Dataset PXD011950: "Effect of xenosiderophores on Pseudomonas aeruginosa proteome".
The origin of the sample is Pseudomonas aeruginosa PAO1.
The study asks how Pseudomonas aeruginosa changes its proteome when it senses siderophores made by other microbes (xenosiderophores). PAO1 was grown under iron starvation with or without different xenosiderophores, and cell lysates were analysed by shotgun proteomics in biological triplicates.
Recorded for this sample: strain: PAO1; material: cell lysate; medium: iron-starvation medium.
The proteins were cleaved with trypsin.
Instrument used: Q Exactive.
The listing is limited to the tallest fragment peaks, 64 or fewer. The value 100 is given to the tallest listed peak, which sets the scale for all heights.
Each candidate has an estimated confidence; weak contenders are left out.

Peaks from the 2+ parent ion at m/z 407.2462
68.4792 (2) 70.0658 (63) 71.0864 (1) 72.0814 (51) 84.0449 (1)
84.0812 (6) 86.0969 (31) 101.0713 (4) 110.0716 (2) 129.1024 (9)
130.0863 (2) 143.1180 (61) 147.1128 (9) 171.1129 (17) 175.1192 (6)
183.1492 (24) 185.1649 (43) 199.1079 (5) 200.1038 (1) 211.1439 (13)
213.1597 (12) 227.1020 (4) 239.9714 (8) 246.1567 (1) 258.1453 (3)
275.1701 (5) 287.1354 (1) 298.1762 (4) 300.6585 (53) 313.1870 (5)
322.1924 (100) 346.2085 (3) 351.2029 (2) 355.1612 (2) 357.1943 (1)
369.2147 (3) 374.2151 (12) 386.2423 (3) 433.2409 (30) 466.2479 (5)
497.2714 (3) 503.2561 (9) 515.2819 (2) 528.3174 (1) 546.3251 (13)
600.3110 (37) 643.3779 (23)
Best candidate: AVPLSAQK
P(correct): 0.99
Other possibilities: none
Theoretical neutral mass: 812.4756 Da | Intensity explained: 70% | Backbone bonds with an ion: 6 of 7 | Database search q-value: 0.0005 | Protein match: Arginine N-succinyltransferase subunit beta (aruG, P80358) | Position in protein: 331-338 | Protein's organism: Pseudomonas aeruginosa | Neutral mass: 812.478 Da | Stretches of unproven order: A1-V2
Interpreted peaks:
- y6++, 322.1924
- Imm-P, 70.0658
- a2, 143.1180
- Imm-V, 72.0814
- Imm-L/I, 86.0969
- y4, 433.2409
- internal PL-CO, 183.1492
- y6, 643.3779
- b2, 171.1129
- y5, 546.3251
- internal PL, 211.1439
- y1-H2O, 129.1024
- y1, 147.1128
- Imm-K-NH3, 84.0812
- y6-H2O++, 313.1870
- y2, 275.1701
- internal PLS, 298.1762
- Imm-Q, 101.0713
- y3, 346.2085
- internal PLSAQ, 497.2714
- y2-NH3, 258.1453
- internal PLSA, 369.2147
- y1-NH3, 130.0863
- y5-H2O, 528.3174
- Imm-Q-NH3, 84.0449
- internal SAQ, 287.1354
- internal AQ, 200.1038